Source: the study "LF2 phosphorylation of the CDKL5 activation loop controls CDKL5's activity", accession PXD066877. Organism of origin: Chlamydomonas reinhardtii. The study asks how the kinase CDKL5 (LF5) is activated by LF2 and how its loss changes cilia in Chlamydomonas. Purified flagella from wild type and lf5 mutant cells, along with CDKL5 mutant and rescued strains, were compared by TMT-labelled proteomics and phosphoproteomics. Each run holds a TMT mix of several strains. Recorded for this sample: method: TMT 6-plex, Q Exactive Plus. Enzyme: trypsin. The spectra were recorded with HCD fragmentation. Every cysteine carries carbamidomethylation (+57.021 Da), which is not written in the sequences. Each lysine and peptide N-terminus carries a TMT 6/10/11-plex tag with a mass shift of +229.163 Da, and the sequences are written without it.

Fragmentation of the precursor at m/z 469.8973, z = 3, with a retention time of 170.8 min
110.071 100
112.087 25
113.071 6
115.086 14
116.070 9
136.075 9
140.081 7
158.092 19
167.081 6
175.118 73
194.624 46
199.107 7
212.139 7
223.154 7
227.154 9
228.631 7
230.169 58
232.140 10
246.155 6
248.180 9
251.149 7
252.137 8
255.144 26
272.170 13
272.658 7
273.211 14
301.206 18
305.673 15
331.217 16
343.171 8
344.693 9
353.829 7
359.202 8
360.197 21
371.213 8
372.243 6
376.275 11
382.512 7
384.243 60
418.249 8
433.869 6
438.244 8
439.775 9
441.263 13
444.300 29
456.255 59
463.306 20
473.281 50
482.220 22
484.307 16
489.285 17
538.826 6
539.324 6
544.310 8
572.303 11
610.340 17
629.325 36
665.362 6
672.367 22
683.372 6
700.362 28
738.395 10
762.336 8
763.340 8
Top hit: AAS(ph)MGAHLNAR, 0.99
Formula: C52[13C]4H96N18[15N]O19PS
Theoretical neutral mass: 1406.6693 Da
Mass error: +0.6 ppm
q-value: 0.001
Protein: Uncharacterized protein (CHLRE_11g467950v5, A0A2K3D829)
Protein's organism: Chlamydomonas reinhardtii
Stretches of unproven order: S3-M4, G5-A6
Fragment annotation: 110.071 is imm. H, 112.087 is imm. R-17, 158.092 is y1-17, 175.118 is y1, 223.154 is internal-HL-28, 228.631 is y4-17^2+, 230.169 is tag ion, 246.155 is y2, 251.149 is internal-HL, 273.211 is a1, 301.206 is b1, 305.673 is y5^2+, 343.171 is y3-17, 360.197 is y3, 372.243 is b2, 441.263 is b3-98, 456.255 is y4-17, 473.281 is y4, 572.303 is b4-98, 610.340 is y5, 629.325 is b5-98, 700.362 is b6-98, 738.395 is y7